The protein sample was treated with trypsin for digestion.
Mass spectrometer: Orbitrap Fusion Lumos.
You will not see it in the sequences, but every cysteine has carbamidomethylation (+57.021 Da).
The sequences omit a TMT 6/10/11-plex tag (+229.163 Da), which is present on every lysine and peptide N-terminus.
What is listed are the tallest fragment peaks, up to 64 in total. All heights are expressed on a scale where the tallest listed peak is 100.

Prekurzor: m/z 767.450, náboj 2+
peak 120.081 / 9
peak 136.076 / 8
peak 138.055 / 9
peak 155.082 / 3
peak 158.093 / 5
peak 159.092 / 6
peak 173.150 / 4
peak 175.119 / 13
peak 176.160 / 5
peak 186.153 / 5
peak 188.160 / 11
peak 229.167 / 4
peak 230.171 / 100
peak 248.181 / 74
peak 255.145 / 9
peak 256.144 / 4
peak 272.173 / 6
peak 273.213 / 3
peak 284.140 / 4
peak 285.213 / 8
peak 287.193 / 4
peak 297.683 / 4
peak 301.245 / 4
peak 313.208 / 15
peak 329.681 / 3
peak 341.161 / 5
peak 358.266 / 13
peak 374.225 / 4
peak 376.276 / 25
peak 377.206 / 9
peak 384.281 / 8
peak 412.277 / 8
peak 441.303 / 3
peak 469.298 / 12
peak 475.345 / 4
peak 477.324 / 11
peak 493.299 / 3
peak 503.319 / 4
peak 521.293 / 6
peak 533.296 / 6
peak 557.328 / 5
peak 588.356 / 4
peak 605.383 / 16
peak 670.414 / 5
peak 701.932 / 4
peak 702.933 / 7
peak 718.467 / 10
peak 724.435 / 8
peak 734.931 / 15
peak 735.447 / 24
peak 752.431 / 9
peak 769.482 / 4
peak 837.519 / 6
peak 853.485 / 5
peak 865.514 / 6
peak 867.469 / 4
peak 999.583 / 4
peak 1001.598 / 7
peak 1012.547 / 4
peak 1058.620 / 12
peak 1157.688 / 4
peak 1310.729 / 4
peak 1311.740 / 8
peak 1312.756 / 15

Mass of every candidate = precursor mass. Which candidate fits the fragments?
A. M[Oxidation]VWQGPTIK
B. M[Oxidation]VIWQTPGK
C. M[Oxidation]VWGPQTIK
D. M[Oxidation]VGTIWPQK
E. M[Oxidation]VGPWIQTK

E
Per candidate, the matched b and y ions number 4 for A, 4 for B, 5 for C, 6 for D and 9 for E.

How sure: 99%
Fragment assignments: 230.171 is cleaved tag, 376.276 is y1, 735.447 is precursor-CH4SO 2+, 605.383 is y3, 358.266 is y1-H2O, 469.298 is b3-CH4SO, 1058.620 is y7, 477.324 is y2, 718.467 is y4, 377.206 is b1, 752.431 is b5-CH4SO, 412.277 is b2-CH4SO, 1001.598 is y6, 533.296 is b3, 865.514 is b6-CH4SO, 159.092 is immonium W, 588.356 is y3-NH3, 1157.688 is y8